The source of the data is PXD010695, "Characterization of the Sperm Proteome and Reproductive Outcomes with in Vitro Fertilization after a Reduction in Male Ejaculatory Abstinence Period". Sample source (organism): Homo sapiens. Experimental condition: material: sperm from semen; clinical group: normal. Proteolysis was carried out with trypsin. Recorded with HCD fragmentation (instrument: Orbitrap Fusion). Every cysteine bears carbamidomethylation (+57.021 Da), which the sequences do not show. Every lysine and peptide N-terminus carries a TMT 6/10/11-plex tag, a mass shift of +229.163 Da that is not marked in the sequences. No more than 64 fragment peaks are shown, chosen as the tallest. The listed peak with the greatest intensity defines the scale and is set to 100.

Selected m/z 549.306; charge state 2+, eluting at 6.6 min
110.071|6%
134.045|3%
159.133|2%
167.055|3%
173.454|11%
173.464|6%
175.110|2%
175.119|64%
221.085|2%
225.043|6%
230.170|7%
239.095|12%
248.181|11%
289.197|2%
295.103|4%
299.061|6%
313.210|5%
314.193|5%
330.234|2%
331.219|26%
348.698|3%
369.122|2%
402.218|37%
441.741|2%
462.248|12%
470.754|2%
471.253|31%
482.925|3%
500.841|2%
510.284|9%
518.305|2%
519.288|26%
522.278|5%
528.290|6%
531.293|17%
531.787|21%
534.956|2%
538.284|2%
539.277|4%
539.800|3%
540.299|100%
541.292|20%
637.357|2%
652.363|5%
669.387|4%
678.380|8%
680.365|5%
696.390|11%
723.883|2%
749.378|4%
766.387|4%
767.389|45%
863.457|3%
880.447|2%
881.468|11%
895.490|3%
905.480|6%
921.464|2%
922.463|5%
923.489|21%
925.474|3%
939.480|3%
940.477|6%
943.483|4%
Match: GDHLDRR (85%)
Calculated monoisotopic mass: 1096.5940 Da | Share of listed intensity explained: 57% | Cleavages seen: 5 of 6 | Protein's organism: Homo sapiens | Measured neutral mass: 1096.597 Da | Order not shown by the fragments: G1-D2
Peak annotations:
110.071|6% imm H
134.045|3% unassigned
159.133|2% unassigned
167.055|3% unassigned
173.454|11% unassigned
173.464|6% unassigned
175.110|2% unassigned
175.119|64% y1+
221.085|2% unassigned
225.043|6% unassigned
230.170|7% cleaved tag
239.095|12% unassigned
248.181|11% unassigned
289.197|2% unassigned
295.103|4% unassigned
299.061|6% unassigned
313.210|5% y2-H2O+
314.193|5% y2-NH3+
330.234|2% unassigned
331.219|26% y2+
348.698|3% y5++
369.122|2% unassigned
402.218|37% b2+
441.741|2% unassigned
462.248|12% b6++
470.754|2% unassigned
471.253|31% unassigned
482.925|3% unassigned
500.841|2% unassigned
510.284|9% unassigned
518.305|2% unassigned
519.288|26% unassigned
522.278|5% int(HLDR)
528.290|6% unassigned
531.293|17% unassigned
531.787|21% unassigned
534.956|2% unassigned
538.284|2% unassigned
539.277|4% b3+
539.800|3% unassigned
540.299|100% precursor-H2O++
541.292|20% unassigned
637.357|2% unassigned
652.363|5% b4+
669.387|4% unassigned
678.380|8% y5-H2O+
680.365|5% unassigned
696.390|11% y5+
723.883|2% unassigned
749.378|4% b5-H2O+
766.387|4% unassigned
767.389|45% b5+
863.457|3% unassigned
880.447|2% unassigned
881.468|11% unassigned
895.490|3% a6+
905.480|6% b6-H2O+
921.464|2% unassigned
922.463|5% unassigned
923.489|21% b6+
925.474|3% unassigned
939.480|3% unassigned
940.477|6% unassigned
943.483|4% unassigned